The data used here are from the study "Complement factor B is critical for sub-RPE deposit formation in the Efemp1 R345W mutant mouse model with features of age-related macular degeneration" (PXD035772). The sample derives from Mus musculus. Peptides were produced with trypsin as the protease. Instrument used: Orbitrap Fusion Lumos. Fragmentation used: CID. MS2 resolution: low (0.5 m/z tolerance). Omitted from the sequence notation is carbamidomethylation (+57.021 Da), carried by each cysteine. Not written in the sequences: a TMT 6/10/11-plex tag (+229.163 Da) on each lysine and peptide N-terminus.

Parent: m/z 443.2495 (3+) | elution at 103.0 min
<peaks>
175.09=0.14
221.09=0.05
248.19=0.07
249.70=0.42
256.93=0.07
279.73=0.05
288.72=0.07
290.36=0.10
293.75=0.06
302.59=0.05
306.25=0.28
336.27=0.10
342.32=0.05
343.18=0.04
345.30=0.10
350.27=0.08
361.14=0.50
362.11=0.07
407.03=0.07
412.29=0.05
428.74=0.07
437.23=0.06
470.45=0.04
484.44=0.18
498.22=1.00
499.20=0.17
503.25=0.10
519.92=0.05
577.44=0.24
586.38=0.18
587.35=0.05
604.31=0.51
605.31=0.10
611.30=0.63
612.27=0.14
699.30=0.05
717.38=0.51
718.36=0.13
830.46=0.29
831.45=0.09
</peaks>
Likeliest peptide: LCTILHADR
Reliability: firm
Modifications: only the fixed ones
Theoretical neutral mass: 1326.7281 Da
Precursor error: -1.1 ppm
Source protein: Rod cGMP-specific 3',5'-cyclic phosphodiesterase subunit beta (Pde6b, P23440)
Position in protein: 83-91
Protein's organism: Mus musculus
Neutral mass: 1326.727 Da
Marked peaks:
* 498.22 = y4
* 611.30 = y5
* 717.38 = b4
* 604.31 = b3
* 361.14 = y3
* 249.70 = y4^2
* 830.46 = b5
* 306.25 = y5^2
* 577.44 = b8^2
* 586.38 = b3-18
* 484.44 = b6^2
* 499.20 = y4+i
* 612.27 = y5+i
* 175.09 = y1
* 718.36 = b4+i
* 503.25 = b2
* 605.31 = b3+i
* 831.45 = b5+i
* 350.27 = b4-18^2
* 362.11 = y3+i
* 437.23 = precursor-18^3
* 519.92 = b7^2
* 587.35 = b3-18+i
* 699.30 = b4-18